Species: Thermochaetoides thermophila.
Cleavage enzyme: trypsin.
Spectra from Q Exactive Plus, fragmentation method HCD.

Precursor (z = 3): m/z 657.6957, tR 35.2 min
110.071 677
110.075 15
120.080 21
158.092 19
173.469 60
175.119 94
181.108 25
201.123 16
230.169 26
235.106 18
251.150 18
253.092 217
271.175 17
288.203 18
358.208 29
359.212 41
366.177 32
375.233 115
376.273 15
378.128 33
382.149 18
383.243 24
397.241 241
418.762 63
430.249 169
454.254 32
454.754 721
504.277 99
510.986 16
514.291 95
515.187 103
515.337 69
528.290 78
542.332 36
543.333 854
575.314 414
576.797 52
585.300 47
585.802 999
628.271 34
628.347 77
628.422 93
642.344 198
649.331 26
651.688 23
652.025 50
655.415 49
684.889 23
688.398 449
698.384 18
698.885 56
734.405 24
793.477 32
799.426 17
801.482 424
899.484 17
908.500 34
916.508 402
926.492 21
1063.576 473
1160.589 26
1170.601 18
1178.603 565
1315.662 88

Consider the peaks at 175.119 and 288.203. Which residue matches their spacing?
Spacing 113.084 -> leucine or isoleucine (L/I), residue mass 113.084.

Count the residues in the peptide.
Residues: 15.

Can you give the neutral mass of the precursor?
Take the m/z, subtract 1.00728, multiply what remains by 3, and you get 1970.065 Da.

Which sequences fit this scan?
#1 [+229.1629]-EALIHDFDLLAESLR | very high, 99%

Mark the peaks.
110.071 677 immonium H
110.075 15 unknown
120.080 21 immonium F
158.092 19 y1-NH3
173.469 60 unknown
175.119 94 y1
181.108 25 unknown
201.123 16 int. SL
230.169 26 whole tag
235.106 18 unknown
251.150 18 int. IH
253.092 217 int. HD
271.175 17 y2-NH3
288.203 18 y2
358.208 29 y3-NH3
359.212 41 b1
366.177 32 int. IHD
375.233 115 y3
376.273 15 unknown
378.128 33 int. DFD
382.149 18 unknown
383.243 24 unknown
397.241 241 b5²⁺
418.762 63 unknown
430.249 169 b2
454.254 32 unknown
454.754 721 b6²⁺
504.277 99 y4
510.986 16 unknown
514.291 95 unknown
515.187 103 int. HDFD
515.337 69 a3
528.290 78 b7²⁺
542.332 36 unknown
543.333 854 b3
575.314 414 y5
576.797 52 b8-H2O²⁺
585.300 47 unknown
585.802 999 b8²⁺
628.271 34 unknown
628.347 77 unknown
628.422 93 unknown
642.344 198 b9²⁺
649.331 26 y11-H2O²⁺
651.688 23 precursor-H2O³⁺
652.025 50 precursor-NH3³⁺
655.415 49 unknown
684.889 23 unknown
688.398 449 y6
698.384 18 unknown
698.885 56 b10²⁺
734.405 24 b11²⁺
793.477 32 b5
799.426 17 unknown
801.482 424 y7
899.484 17 y8-NH3
908.500 34 b6
916.508 402 y8
926.492 21 unknown
1063.576 473 y9
1160.589 26 y10-H2O
1170.601 18 b8
1178.603 565 y10
1315.662 88 y11

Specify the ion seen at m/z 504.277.
The ion at m/z 504.277 is y4, corresponding to the last 4 residues (ESLR), charge 1+.

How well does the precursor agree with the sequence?
With a calculated m/z of 657.6965, the error comes to -1.2 ppm.

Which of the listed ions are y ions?
y1, y2, y3, y4, y5, y6, y7, y8, y9, y10 and y11.